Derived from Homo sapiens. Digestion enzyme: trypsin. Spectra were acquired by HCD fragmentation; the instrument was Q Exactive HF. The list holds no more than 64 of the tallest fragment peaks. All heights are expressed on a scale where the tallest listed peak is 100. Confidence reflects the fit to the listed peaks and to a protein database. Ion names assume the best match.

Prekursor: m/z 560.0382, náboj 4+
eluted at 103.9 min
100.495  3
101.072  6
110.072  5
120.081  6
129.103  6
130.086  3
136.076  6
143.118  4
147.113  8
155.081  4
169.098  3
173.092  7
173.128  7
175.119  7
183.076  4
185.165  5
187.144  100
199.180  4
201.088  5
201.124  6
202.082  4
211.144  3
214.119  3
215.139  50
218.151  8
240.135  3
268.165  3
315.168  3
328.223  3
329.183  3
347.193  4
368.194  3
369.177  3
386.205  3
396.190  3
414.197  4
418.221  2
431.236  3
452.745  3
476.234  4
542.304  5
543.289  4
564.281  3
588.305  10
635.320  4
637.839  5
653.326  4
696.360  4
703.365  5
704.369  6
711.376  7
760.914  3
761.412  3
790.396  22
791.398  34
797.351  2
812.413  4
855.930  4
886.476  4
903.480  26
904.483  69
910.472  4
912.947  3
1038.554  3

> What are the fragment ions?
175.119 y1 | 431.236 y4 | 696.360 y6 | 1038.554 y9 | 588.305 y10++ | 637.839 y11++ | 711.376 y12++ | 760.914 y13++ | 812.413 y14++ | 855.930 y15++ | 912.947 y16++ | 703.365 y19+++ | 201.088 b2 | 183.076 b2-H2O | 173.092 a2 | 101.072 Imm-Q | 110.072 Imm-H | 120.081 Imm-F | 761.412 y13++ isotope

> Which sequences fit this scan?
EAIVNSCVFVHQTLHQANAR 0.99

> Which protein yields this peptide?
Cytoplasmic dynein 1 heavy chain 1 (DYNC1H1, Q14204), residues 3141 to 3160.

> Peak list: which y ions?
y1, y4, y6, y9, y10, y11, y12, y13, y14, y15, y16 and y19.